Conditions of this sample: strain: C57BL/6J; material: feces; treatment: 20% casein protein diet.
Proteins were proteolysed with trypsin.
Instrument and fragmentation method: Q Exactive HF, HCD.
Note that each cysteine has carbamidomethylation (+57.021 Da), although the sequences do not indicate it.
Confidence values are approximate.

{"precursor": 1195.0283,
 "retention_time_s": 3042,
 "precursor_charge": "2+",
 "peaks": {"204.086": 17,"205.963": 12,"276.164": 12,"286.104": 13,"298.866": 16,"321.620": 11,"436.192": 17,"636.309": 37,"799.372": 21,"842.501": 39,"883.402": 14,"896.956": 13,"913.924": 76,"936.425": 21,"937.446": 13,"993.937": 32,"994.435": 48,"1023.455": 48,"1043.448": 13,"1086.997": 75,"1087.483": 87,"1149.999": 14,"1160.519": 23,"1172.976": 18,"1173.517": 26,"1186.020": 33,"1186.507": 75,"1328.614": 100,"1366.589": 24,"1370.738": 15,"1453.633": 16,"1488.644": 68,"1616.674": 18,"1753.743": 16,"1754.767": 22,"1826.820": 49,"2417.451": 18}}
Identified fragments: y2 +TR (276.164); y3 +C (436.192); y5 +SI (636.309); y6 +Y (799.372); y7 +H (936.425); y8 +S (1023.455); y9 +H (1160.519); y11 +PA (1328.614); y12 +C (1488.644); y13 +Q (1616.674); y15 +PL (1826.820); y15^2 (913.924); y16^2 +C (993.937); y18^2 +SV (1086.997); b12 (1366.589); b13 +S (1453.633); b15 +HY (1753.743); b3-H2O (286.104); b8-H2O (883.402); b9-H2O (1043.448); precursor-H2O^2 (1186.020); precursor-NH3^2 (1186.507); y16^2+i (994.435)
Match: TDSVCPLQCPAHSHYSICTR
Probability: 99%
Also possible: -
Modifications: only the fixed ones; Molecular formula: C98H153N31O33S3; Theoretical neutral mass: 2388.0409 Da; Precursor mass error: +0.5 ppm; Matched intensity: 73%; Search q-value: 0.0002; Source protein: Mucin-2 (Fcgbp, E9Q9C6); Residues: 2291-2310; Observed mass: 2388.042 Da; Residues whose order the peaks leave open: T1-D2, S3-V4, P6-L7, P10-A11, S16-I17, T19-R20